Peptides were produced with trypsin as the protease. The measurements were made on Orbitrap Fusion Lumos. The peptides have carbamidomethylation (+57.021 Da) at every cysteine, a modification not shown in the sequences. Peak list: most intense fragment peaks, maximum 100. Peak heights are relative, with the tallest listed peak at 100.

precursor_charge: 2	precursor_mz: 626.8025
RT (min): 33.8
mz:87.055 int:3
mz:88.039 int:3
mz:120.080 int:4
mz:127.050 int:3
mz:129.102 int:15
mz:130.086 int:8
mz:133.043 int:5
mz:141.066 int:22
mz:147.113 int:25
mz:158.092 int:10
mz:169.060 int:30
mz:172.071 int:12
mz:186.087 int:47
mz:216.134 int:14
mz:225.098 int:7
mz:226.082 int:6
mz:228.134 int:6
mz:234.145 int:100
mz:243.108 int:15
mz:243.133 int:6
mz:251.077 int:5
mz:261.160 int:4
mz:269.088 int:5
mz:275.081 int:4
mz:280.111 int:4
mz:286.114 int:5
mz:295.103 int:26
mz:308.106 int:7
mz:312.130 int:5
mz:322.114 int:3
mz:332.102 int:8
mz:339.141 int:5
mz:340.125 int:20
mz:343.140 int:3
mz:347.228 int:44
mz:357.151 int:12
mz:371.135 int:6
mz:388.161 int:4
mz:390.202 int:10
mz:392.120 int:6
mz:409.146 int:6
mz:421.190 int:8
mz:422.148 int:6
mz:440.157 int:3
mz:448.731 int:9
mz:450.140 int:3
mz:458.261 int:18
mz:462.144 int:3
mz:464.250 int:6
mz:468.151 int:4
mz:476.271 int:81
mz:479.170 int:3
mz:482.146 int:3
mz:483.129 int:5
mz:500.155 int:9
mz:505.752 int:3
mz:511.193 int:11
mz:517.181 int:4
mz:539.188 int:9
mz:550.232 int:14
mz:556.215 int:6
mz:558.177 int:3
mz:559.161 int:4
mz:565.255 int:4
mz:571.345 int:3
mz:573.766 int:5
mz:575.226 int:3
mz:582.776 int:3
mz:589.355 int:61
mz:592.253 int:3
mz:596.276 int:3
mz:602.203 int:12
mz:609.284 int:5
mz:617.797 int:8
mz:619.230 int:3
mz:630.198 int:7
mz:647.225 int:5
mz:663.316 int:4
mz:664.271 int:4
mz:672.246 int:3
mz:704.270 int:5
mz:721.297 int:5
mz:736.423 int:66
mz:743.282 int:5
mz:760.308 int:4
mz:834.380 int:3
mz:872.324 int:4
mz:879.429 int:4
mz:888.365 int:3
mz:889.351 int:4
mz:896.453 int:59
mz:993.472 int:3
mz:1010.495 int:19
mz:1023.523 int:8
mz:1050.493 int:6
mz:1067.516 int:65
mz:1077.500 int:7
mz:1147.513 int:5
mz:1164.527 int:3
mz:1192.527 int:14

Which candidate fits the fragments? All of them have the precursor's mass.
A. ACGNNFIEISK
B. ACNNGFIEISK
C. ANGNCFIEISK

Candidate C.

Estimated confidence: near certain
What each peak is: 87.055 -> imm. N; 120.080 -> imm. F; 129.102 -> y1-H2O; 130.086 -> y1-NH3; 133.043 -> imm. C(cam); 147.113 -> y1; 158.092 -> a2; 169.060 -> b2-NH3; 172.071 -> int. NG; 186.087 -> b2; 216.134 -> y2-H2O; 225.098 -> b3-H2O; 226.082 -> b3-NH3; 234.145 -> y2; 243.108 -> b3; 243.133 -> int. IE; 261.160 -> int. FI; 275.081 -> int. NC; 280.111 -> int. CF-CO; 286.114 -> int. NGN; 308.106 -> int. CF; 332.102 -> int. GNC; 339.141 -> b4-H2O; 340.125 -> b4-NH3; 347.228 -> y3; 357.151 -> b4; 390.202 -> int. FIE; 421.190 -> int. CFI; 422.148 -> int. NCF; 448.731 -> y7^2; 458.261 -> y4-H2O; 476.271 -> y4; 479.170 -> int. GNCF; 500.155 -> b5-NH3; 505.752 -> y8^2; 517.181 -> b5; 550.232 -> int. CFIE; 571.345 -> y5-H2O; 582.776 -> y10-NH3^2; 589.355 -> y5; 617.797 -> precursor-H2O^2; 647.225 -> b6-NH3; 736.423 -> y6; 760.308 -> b7-NH3; 879.429 -> y7-NH3; 888.365 -> b8-H2O; 889.351 -> b8-NH3; 896.453 -> y7; 993.472 -> y8-NH3; 1010.495 -> y8; 1050.493 -> y9-NH3; 1067.516 -> y9; 1164.527 -> y10-NH3